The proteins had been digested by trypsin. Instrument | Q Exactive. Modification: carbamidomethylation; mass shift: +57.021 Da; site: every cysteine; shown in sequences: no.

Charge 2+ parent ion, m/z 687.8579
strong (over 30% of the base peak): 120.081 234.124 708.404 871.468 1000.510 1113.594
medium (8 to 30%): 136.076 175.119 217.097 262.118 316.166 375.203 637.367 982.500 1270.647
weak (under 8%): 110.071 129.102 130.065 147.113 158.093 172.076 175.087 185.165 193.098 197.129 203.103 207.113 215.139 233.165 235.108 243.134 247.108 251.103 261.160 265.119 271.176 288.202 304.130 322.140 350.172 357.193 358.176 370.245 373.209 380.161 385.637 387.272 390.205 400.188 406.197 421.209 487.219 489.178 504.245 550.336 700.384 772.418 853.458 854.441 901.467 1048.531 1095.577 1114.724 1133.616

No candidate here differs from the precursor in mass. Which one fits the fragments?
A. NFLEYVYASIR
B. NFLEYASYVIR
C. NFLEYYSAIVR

NFLEYASYVIR, option B. Tally of matched b and y ions: 9 for A, 12 for B and 9 for C.

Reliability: high, 85%
Other candidates: NFIEYASYVIR | very low, 10%
Fragment matches (best match): 175.119 is y1; 288.202 is y2; 387.272 is y3; 550.336 is y4; 637.367 is y5; 708.404 is y6; 871.468 is y7; 1000.510 is y8; 1113.594 is y9; 262.118 is b2; 375.203 is b3; 504.245 is b4; 158.093 is y1-NH3; 271.176 is y2-NH3; 370.245 is y3-NH3; 853.458 is y7-H2O; 854.441 is y7-NH3; 982.500 is y8-H2O; 1095.577 is y9-H2O; 357.193 is b3-H2O; 358.176 is b3-NH3; 487.219 is b4-NH3; 234.124 is a2; 207.113 is YA-CO internal; 215.139 is LE-CO internal; 233.165 is FL-CO internal; 235.108 is YA internal; 243.134 is LE internal; 251.103 is SY internal; 261.160 is FL internal; 304.130 is YAS-H2O internal; 322.140 is YAS internal; 350.172 is SYV internal; 390.205 is FLE internal; 406.197 is LEY internal; 421.209 is ASYV internal; 120.081 is imm. F; 136.076 is imm. Y